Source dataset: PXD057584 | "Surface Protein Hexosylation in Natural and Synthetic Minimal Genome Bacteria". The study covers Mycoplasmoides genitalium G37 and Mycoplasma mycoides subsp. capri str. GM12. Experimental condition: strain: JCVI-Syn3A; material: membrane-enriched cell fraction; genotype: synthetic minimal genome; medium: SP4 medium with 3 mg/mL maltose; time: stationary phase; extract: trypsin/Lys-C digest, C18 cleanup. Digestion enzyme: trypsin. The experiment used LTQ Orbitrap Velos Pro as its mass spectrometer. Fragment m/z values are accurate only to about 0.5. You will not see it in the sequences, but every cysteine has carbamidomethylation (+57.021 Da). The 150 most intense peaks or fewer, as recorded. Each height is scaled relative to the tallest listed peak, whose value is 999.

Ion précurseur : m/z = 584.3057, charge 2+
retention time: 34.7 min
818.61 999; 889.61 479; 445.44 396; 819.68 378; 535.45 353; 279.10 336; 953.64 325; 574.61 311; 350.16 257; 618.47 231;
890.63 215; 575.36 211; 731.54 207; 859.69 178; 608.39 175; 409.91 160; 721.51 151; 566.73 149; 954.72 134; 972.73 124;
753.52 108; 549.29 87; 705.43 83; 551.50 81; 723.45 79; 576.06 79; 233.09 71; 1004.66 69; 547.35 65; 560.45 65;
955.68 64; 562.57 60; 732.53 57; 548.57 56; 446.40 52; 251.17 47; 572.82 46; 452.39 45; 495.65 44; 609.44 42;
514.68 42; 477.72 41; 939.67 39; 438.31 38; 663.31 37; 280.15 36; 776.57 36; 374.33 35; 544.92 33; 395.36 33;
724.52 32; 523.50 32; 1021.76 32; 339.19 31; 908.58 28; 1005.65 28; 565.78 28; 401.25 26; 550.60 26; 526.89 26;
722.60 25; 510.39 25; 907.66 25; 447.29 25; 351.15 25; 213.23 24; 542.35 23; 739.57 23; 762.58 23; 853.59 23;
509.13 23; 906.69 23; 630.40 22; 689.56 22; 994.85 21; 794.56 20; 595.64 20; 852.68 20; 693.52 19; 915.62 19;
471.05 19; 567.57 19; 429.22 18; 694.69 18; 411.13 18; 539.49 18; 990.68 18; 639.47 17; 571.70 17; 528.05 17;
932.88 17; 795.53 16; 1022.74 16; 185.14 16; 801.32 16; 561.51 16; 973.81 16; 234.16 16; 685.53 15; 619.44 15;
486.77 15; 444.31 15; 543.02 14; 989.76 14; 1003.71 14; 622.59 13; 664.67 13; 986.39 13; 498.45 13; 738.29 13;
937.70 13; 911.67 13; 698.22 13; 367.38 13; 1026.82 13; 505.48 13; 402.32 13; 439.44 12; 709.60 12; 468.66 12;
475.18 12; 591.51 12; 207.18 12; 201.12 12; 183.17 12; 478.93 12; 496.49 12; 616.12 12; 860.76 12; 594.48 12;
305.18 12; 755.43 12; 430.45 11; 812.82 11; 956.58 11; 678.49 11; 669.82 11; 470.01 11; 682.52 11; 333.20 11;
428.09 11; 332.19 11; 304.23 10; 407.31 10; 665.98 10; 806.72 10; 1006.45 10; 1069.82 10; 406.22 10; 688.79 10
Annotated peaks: 374.33 y3, 445.44 y4, 608.39 y5, 721.51 y6, 818.61 y7, 409.91 y7(2+), 889.61 y8, 1004.66 y9, 279.10 b2, 350.16 b3, 447.29 b4, 560.45 b5, 723.45 b6, 794.56 b7, 908.58 b8, 542.35 b5-18, 705.43 b6-18, 251.17 a2, 575.36 prec-18(2+), 351.15 b3 iso1, 446.40 y4 iso1, 561.51 b5 iso1, 609.44 y5 iso1, 722.60 y6 iso1, 724.52 b6 iso1, 819.68 y7 iso1, 890.63 y8 iso1, 1005.65 y9 iso1
ID: YDAPIYANLK
P(correct): 0.99
Close rivals: none found
Elemental formula: C55H82N12O16
Error: -0.3 ppm
Bonds covered: 8 of 9
Protein match: DNA-directed RNA polymerase subunit beta (rpoB, Q6MRX6)
Residues: 88-97
Neutral mass: 1166.597 Da
Order taken from the database: L9-K10